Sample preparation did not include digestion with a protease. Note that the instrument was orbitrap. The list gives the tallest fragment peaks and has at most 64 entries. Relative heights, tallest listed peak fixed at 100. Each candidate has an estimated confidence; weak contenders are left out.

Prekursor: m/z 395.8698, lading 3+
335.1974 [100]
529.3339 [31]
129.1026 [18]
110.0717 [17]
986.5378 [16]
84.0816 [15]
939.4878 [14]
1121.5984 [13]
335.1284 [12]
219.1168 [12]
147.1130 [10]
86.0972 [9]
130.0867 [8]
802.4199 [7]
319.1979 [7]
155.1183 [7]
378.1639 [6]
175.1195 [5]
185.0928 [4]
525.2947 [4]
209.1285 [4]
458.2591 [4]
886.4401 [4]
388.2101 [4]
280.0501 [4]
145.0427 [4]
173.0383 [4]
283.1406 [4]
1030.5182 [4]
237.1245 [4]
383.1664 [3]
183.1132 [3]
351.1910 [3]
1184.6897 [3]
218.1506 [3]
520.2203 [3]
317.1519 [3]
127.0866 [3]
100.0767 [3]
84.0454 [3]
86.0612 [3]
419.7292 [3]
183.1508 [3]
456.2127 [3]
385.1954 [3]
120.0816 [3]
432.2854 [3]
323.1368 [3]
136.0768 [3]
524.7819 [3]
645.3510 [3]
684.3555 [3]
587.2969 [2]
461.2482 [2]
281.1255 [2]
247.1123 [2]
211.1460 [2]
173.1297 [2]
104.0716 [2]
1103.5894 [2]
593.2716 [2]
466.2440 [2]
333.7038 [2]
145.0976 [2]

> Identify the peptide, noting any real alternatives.
M[Oxidation]VTGDHPITAK
How sure: 99%
Runners-up: none found

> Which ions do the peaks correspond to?
y1 +K 147.1130, y2 +A 218.1506, y3 +T 319.1979, y4 +I 432.2854, y5 +P 529.3339, y6++ +H 333.7038, y8++ +GD 419.7292, y9 +T 939.4878, b2 +M[Oxidation]V 247.1123, y1-H2O 129.1026, y1-NH3 130.0867, y9-H2O++ 461.2482, b2-CH4SO 183.1132, b5-CH4SO 456.2127, b6-CH4SO 593.2716, a2 219.1168, Imm-K-NH3 84.0816, Imm-L/I 86.0972, Imm-H 110.0717

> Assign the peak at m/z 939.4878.
The signal at m/z 939.4878 corresponds to y9, namely the last 9 residues (TGDHPITAK), charge 1+.

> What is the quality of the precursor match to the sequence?
The calculated m/z equals 395.8693; accordingly, the error equals +1.4 ppm.

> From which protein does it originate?
Sodium/potassium-transporting ATPase subunit alpha-1 (ATP1A1, P05023), residues 615 to 625; number of other genes with the same peptide: 5.